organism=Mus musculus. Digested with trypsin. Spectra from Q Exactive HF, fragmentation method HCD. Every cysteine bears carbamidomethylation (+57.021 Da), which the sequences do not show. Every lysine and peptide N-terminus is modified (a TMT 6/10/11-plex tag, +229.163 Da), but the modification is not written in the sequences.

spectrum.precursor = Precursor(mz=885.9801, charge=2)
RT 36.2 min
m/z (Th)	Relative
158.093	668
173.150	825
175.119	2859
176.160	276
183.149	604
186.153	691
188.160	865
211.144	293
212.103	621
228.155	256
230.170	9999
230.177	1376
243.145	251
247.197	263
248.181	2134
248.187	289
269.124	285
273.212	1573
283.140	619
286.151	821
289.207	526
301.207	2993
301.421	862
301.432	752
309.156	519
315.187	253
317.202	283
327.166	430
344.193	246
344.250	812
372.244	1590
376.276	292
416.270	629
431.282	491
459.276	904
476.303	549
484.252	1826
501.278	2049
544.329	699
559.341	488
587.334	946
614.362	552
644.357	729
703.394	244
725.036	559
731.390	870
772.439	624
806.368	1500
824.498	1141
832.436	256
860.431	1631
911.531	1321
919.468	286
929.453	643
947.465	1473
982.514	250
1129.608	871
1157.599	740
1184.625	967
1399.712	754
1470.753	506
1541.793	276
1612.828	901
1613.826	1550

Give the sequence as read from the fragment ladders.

The 2+ precursor ion, m/z 885.9801, has neutral mass 1769.946 Da.

y ions read from the C-terminal end; the starting point is water plus a proton (19.018):
y1 175.119: +156.101 = R
y? 501.278: +326.159 = an unassigned stretch
y? 614.362: +113.084 = L/I
y? 824.498: +210.136 = a gap that may be L/I + P (this step gives no order)
y? 911.531: +87.033 = S
y? 1184.625: +273.094 = a gap that may be S + W (this step gives no order)
y? 1399.712: +215.087 = a gap that may be N + T, or Q + S (this step gives no order)
y? 1470.753: +71.041 = A
Interval from the last y ion to the full peptide (MH+): 300.20 = A with the terminal +229.16

The b-ion series, read from the N-terminus, with a start of 1.007 (one proton):
b1 301.207: +300.200 = A with the terminal +229.16
b2 372.244: +71.037 = A
b3 459.276: +87.032 = S
b4 587.334: +128.058 = Q
b5 644.357: +57.023 = G
b6 731.390: +87.033 = S
b7 860.431: +129.041 = E
b8 947.465: +87.034 = S
b10 1157.599: +210.134 = a gap that may be L/I + P (this step gives no order)

What the steps support is AASQGSES[gap 210.134]L[gap 326.159]R; they leave the rest open. I and L are not distinguished.

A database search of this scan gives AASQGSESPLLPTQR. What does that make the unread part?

The gap of 210.134 is PL, calculated 210.137.
The gap of 326.159 is PTQ, calculated 326.159.
Its calculated mass is 1769.947 Da, and the precursor gives 1769.946.

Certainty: high, 99%
Peak identities:
| m/z | ion |
|---|---|
| 175.119 | y_1 |
| 501.278 | y_4 |
| 614.362 | y_5 |
| 824.498 | y_7 |
| 911.531 | y_8 |
| 1184.625 | y_11 |
| 1399.712 | y_13 |
| 1470.753 | y_14 |
| 301.207 | b_1 |
| 372.244 | b_2 |
| 459.276 | b_3 |
| 587.334 | b_4 |
| 644.357 | b_5 |
| 731.390 | b_6 |
| 860.431 | b_7 |
| 947.465 | b_8 |
| 1157.599 | b_10 |
| 158.093 | y_1-NH3 |
| 286.151 | y_2-NH3 |
| 484.252 | y_4-NH3 |
| 929.453 | b_8-H2O |
| 273.212 | a_1 |
| 344.250 | a_2 |
| 431.282 | a_3 |
| 559.341 | a_4 |
| 703.394 | a_6 |
| 832.436 | a_7 |
| 919.468 | a_8 |
| 1129.608 | a_10 |
| 183.149 | internal-PL-CO |
| 211.144 | internal-PL |
| 309.156 | internal-PTQ-H2O |
| 327.166 | internal-PTQ |
| 230.170 | whole tag |